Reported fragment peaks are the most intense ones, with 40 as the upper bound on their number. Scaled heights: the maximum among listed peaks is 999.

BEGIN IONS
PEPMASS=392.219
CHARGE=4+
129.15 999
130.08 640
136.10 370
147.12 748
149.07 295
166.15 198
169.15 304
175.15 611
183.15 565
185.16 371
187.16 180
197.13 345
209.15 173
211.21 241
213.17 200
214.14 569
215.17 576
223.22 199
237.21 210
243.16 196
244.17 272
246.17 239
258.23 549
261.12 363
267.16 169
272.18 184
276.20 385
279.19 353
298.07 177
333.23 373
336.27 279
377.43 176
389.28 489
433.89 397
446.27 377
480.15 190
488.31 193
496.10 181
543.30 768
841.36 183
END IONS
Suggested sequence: (+42.01)-EDTKPGPKKPK(+42.01)EK
Certainty: 0.70
Also possible: EDTKPGPK(+42.01)KPK(+42.01)EK (0.20)
Too few site-determining ions to place the modification firmly.
Source protein: Protein PRRC2C (Prrc2c, Q3TLH4)
Precursor neutral mass: 1564.847 Da
Labelled peaks, taking the likeliest candidate:
y1-H2O+: 129.15
y1+: 147.12
y4++: 272.18
y2+: 276.20
y3+: 446.27
a4+: 488.31
y4+: 543.30

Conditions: In terms of species, the sample is from Mus musculus. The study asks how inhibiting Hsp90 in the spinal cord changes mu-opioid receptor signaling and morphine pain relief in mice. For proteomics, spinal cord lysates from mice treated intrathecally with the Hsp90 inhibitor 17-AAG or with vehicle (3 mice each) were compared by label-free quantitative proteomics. Conditions of this sample: material: spinal cord lysate; extract: SDS-PAGE gel slice, in-gel trypsin digest. The peptides were measured on Orbitrap Fusion Lumos. Expect fragment mass errors of up to 0.5 m/z.